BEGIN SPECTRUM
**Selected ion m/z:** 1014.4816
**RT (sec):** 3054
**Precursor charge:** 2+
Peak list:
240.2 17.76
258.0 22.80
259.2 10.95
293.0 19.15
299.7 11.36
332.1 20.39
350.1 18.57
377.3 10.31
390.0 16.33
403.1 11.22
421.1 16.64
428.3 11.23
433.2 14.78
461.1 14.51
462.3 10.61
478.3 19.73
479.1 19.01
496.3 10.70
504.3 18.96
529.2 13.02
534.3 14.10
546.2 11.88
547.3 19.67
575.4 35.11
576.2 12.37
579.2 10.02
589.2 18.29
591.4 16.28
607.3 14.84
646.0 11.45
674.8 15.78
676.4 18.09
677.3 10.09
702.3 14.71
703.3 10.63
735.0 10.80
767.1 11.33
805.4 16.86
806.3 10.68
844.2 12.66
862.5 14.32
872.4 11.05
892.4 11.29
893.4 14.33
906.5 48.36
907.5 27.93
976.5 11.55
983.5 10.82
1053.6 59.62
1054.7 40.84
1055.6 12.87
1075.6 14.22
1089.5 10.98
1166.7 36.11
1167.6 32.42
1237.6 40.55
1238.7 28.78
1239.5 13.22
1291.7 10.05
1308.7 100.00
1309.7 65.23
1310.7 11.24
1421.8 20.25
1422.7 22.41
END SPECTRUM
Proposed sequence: EGYEQIAALFTETANNEK 99%
Formula: C88H134N22O33; Monoisotopic mass: 2026.9484 Da; Precursor mass error: +0.1 ppm; Bonds covered: 11 of 17; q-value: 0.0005; Protein match: Rubrerythrin (Ccel_1869, B8I374); Order taken from the database: E1-Y3, E4-Q5, N15-K18
Assigned peaks:
y12: 1308.7
y12 13C: 1309.7
y9: 1053.6
y8: 906.5
y9 13C: 1054.7
y11: 1237.6
y10: 1166.7
y5: 575.4
y10 13C: 1167.6
y11 13C: 1238.7
y8 13C: 907.5
y13 13C: 1422.7
b3-H2O: 332.1
y13: 1421.8
y4: 504.3
b3: 350.1
b5-H2O: 589.2
y6: 676.4
y7: 805.4
b5: 607.3
b6-H2O: 702.3
b8: 862.5
y5 13C: 576.2
y7 13C: 806.3
y6 13C: 677.3
y12-NH3: 1291.7
a5: 579.2

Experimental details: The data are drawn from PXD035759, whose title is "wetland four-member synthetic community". Conditions of this sample: organism: Ruminiclostridium cellulolyticum + Desulfovibrio vulgaris + Methanospirillum hungatei + Methanosaeta concilii; strain: H10 + Hildenborough + JF-1 + GP6; material: cells (quad-culture cell pellet); medium: modified VM medium with 10 g/L cellulose. Protease used: trypsin. Data were collected with HCD fragmentation on LTQ Orbitrap Elite. Expect fragment mass errors of up to 0.5 m/z.